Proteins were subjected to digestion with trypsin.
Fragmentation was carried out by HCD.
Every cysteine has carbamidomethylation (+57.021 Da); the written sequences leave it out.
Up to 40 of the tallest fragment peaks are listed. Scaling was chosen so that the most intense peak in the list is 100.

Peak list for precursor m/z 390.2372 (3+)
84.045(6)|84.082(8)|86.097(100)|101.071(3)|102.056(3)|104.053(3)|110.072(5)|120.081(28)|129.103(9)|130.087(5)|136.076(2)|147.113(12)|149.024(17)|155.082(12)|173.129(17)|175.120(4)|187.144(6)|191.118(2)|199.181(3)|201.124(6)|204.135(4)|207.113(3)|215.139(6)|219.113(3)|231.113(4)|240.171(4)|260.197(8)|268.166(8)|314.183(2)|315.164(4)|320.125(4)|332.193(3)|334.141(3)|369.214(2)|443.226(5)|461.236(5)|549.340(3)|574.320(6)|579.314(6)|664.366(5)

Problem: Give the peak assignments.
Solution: 84.045 (immonium E-H2O) | 84.082 (immonium K-NH3) | 86.097 (immonium L/I) | 101.071 (immonium Q) | 102.056 (immonium E) | 129.103 (y1-H2O) | 130.087 (y1-NH3) | 147.113 (y1) | 155.082 (internal PG) | 187.144 (a2) | 204.135 (y2) | 215.139 (b2) | 268.166 (internal PGI) | 314.183 (y3-H2O) | 315.164 (y3-NH3) | 332.193 (y3) | 369.214 (b4) | 443.226 (y4-H2O) | 461.236 (y4) | 574.320 (y5)

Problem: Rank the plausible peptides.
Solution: ITPGILLEQGK
Confidence: very high

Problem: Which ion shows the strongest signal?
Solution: For m/z 86.097, the assignment is immonium L/I: the immonium ion of leucine or isoleucine.

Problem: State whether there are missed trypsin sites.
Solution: None were missed.

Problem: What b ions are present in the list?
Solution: b2 and b4.